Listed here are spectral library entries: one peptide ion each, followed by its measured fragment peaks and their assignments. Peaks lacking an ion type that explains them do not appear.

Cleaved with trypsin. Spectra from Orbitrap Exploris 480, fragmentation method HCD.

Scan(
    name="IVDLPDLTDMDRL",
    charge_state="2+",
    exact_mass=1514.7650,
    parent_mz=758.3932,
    productMz=np.array([185.165,201.125,213.087,213.160,215.139,229.118,288.203,326.171,328.187,413.277,441.268,534.269,538.259,649.297,750.343,863.430,978.464,1075.511,1303.620]),
    RelativeIntensity=np.array([22,4,3,15,4,2,6,4,62,6,4,7,11,3,10,13,8,100,33]),
    ion=["a2","int(DL-28)","int(PD)","b2","int(LT)","int(DL)","y2","int(DLP)","b3","a4","b4","y4","y9^2+","y5","y6","y7","y8","y9","y11"]
)
Confidence: 99%

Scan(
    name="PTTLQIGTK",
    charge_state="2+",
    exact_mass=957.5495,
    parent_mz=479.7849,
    productMz=np.array([101.071,129.103,130.087,147.114,171.114,181.098,185.094,187.145,199.109,203.104,215.141,242.151,248.162,282.146,300.157,305.184,343.200,371.729,385.246,395.230,400.255,413.246,418.268,444.247,456.286,470.780,513.303,528.317,529.302,541.301,546.328,654.383,659.412,742.448,760.460,843.499,861.509]),
    RelativeIntensity=np.array([4,10,6,11,53,11,2,2,28,2,2,5,7,12,5,21,8,2,2,2,2,9,24,6,2,3,3,5,10,7,16,2,27,8,91,12,100]),
    ion=["Q immonium","y1-18","y1-17","y1","a2","b2-18","int(TT-18)","int(TL-28)","b2","int(TT)","int(TL)","int(LQ)","y2","b3-18","b3","y3","int(TLQ)","y7-18^2+","a4","b4-18","y4-18","b4","y4","int(TTLQ)","int(TLQI)","precursor-18^2+","a5","y5-18","y5-17","b5","y5","b6","y6","y7-18","y7","y8-18","y8"]
)
Confidence: 99%